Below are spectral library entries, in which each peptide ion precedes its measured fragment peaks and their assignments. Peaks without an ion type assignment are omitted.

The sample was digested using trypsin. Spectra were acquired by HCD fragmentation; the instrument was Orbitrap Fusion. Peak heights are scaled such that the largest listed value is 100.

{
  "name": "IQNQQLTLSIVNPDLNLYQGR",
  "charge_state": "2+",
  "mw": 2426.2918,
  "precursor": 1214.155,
  "mz": [101.071, 136.076, 175.119, 225.123, 232.140, 242.150, 243.109, 326.171, 356.193, 360.199, 371.167, 440.213, 484.250, 523.261, 553.298, 595.282, 636.347, 733.361, 750.388, 863.473, 1075.551, 1172.570, 1189.595, 1288.663, 1401.752, 1488.782, 1489.782],
  "intensity": [10, 12, 19, 11, 16, 47, 41, 9, 19, 12, 41, 21, 20, 20, 11, 11, 15, 9, 18, 100, 55, 14, 28, 31, 11, 18, 20],
  "ion": ["imm Q", "imm Y", "y1", "b2-NH3", "y2", "b2", "internal-QN", "internal-PDL", "b3", "y3", "internal-QNQ", "internal-NPDL", "b4", "y4", "internal-PDLNL", "b5-NH3", "y5", "y6-NH3", "y6", "y7", "y9", "y10-NH3", "y10", "y11", "y12", "y13", "y13 isotope"]
}
Confidence: firm, 99%

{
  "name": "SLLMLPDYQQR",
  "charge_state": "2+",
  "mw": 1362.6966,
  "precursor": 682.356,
  "mz": [136.076, 158.092, 173.129, 175.119, 201.124, 213.087, 217.137, 227.175, 245.132, 286.151, 292.129, 296.197, 303.178, 314.207, 376.150, 403.693, 414.209, 431.236, 504.209, 577.273, 594.300, 632.269, 692.300, 709.327, 789.354, 806.380, 919.465, 1050.505, 1163.589],
  "intensity": [7, 5, 82, 20, 73, 17, 26, 3, 14, 10, 6, 10, 5, 56, 11, 5, 4, 4, 11, 5, 79, 5, 4, 13, 12, 100, 23, 18, 6],
  "ion": ["imm Y", "y1-NH3", "a2", "y1", "b2", "internal-PD", "internal-LM-CO", "internal-LL", "internal-LM", "y2-NH3", "internal-YQ", "b3-H2O", "y2", "b3", "internal-PDY", "y6++", "y3-NH3", "y3", "internal-PDYQ", "y4-NH3", "y4", "internal-PDYQQ", "y5-NH3", "y5", "y6-NH3", "y6", "y7", "y8", "y9"]
}
Confidence: firm, 99%

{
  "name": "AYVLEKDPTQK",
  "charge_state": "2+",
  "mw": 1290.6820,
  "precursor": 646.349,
  "mz": [102.055, 129.102, 130.086, 136.076, 147.113, 185.165, 207.113, 213.160, 235.108, 257.161, 258.145, 275.171, 334.176, 373.171, 376.220, 455.261, 473.272, 486.256, 588.301, 716.394, 845.436, 958.521],
  "intensity": [8, 32, 15, 73, 12, 12, 100, 7, 62, 10, 21, 8, 18, 8, 12, 15, 61, 10, 11, 10, 8, 11],
  "ion": ["imm E", "y1-H2O", "y1-NH3", "imm Y", "y1", "internal-VL-CO", "a2", "internal-VL", "b2", "y2-H2O", "y2-NH3", "y2", "b3", "internal-EKD", "y3", "y4-H2O", "y4", "internal-LEKD", "y5", "y6", "y7", "y8"]
}
Confidence: firm, 99%